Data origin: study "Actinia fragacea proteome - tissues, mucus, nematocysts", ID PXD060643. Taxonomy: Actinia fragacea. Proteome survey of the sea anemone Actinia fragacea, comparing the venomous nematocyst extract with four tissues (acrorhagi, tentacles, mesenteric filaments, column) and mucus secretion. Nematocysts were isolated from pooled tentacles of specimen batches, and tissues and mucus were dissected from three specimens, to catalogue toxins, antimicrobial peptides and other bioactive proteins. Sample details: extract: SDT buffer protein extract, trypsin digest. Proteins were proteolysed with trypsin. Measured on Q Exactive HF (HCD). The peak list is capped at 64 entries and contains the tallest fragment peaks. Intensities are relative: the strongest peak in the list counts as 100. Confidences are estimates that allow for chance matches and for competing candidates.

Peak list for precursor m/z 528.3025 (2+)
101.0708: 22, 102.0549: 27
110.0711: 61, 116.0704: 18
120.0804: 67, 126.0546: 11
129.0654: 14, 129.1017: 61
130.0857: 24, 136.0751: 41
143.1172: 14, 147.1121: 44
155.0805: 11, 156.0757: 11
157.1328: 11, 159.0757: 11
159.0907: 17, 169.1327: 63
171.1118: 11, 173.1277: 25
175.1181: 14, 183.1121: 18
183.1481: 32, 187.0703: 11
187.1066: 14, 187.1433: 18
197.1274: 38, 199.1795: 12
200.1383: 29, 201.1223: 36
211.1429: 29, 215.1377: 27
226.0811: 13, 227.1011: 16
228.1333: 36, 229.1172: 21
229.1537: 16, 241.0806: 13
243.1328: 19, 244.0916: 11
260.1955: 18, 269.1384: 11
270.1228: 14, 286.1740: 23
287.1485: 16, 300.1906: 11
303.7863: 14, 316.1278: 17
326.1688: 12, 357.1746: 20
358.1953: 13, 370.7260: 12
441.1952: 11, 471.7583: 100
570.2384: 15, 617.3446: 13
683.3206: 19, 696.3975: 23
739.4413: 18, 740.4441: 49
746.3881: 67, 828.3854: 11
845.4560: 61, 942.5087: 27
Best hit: LPVEDELLK
P(correct): 0.99
Modifications: none
Molecular formula: C48H82N10O16
Mass error: -0.5 ppm
Bond coverage: 7 of 8
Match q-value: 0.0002
Source protein: EF-hand domain-containing family member B-like (LOC116293404, A0A6P8HLR3)
Location: 349-357
Peptide ends: one end was not made by the enzyme
Order taken from the database: D5-E6
Fragment ions: 471.76 (y8++), 746.39 (y6), 129.10 (y1-H2O), 845.46 (y7), 147.11 (y1), 183.15 (a2), 211.14 (b2), 102.05 (imm E), 942.51 (y8), 130.09 (y1-NH3), 683.32 (b6), 260.20 (y2), 570.24 (internal PVEDE), 617.34 (y5), 326.17 (internal PVE), 441.20 (internal PVED)